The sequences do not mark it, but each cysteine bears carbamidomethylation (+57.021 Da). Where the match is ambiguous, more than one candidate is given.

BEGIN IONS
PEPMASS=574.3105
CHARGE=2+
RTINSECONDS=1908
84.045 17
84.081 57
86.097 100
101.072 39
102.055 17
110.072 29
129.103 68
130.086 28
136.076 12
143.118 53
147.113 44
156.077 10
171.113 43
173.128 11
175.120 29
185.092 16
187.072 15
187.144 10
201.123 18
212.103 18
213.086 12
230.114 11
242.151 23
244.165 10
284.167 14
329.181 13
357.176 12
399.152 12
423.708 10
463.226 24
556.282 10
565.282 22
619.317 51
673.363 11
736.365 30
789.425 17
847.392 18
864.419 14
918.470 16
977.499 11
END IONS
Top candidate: AVIQSYTTHK, probability 0.99
Chemical formula: C51H82N14O16 | Intensity explained: 64% | Bond coverage: 5 of 9 | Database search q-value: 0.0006 | Protein's organism: Caenorhabditis elegans | Observed mass: 1146.606 Da | Residues the ladder does not order: A1-V2, S5-T8
Fragment ions:
* 84.045 = imm Q-NH3
* 84.081 = imm K-NH3
* 86.097 = imm L/I
* 101.072 = imm Q
* 110.072 = imm H
* 129.103 = y1-H2O+
* 130.086 = y1-NH3+
* 136.076 = imm Y
* 143.118 = a2+
* 147.113 = y1+
* 171.113 = b2+
* 242.151 = internal IQ
* 284.167 = y2+
* 329.181 = internal IQS
* 423.708 = y7-H2O++
* 736.365 = y6+
* 847.392 = y7-NH3+
* 864.419 = y7+
* 977.499 = y8+

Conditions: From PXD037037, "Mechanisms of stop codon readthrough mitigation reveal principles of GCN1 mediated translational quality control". The study covers Caenorhabditis elegans and Homo sapiens. Protease for the digest: trypsin. MS instrument: Q Exactive HF | fragmentation: HCD.